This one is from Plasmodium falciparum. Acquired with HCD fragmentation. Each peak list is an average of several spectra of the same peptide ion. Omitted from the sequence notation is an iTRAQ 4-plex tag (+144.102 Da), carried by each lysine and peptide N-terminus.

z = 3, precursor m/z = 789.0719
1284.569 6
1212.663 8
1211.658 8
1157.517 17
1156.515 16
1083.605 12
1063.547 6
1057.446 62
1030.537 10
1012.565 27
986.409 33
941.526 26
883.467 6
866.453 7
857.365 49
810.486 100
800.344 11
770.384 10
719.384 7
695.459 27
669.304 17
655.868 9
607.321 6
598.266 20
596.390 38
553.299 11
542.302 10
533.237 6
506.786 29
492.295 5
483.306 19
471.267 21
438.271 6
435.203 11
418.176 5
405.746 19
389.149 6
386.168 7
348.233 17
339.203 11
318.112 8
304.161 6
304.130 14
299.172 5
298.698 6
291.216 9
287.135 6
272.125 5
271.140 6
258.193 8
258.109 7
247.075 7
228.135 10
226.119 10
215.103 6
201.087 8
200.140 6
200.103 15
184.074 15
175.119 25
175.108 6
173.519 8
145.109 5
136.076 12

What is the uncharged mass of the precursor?
2364.194 Da. Working: subtract the proton mass 1.00728 from the m/z, then multiply by 3.

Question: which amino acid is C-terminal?
Arginine, i.e. R.

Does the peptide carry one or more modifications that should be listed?
Yes, this peptide has oxidation on M15.

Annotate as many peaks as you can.
- y1 +R, 175.119
- y2 +E, 304.161
- b1 +L, 258.193
- b3 +PQ, 483.306
- b4 +L, 596.390
- b5 +V, 695.459
- b6 +D, 810.486
- b7 +M, 941.526
- b8 +A, 1012.565
- b9 +A, 1083.605
- b10 +Q, 1211.658
- y2-NH3, 287.135
- AAQ internal, 271.140
- DMA internal, 318.112
- PQL internal, 339.203
- DMAA internal, 389.149
- PQLV internal, 438.271
- PQLVD internal, 553.299
- Y immonium, 136.076
- intact tag, 145.109
- b10 isotope, 1212.663

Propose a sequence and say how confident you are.
LPQLVDMAAQIADGM(ox)AYIER 0.99

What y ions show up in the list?
y1 and y2.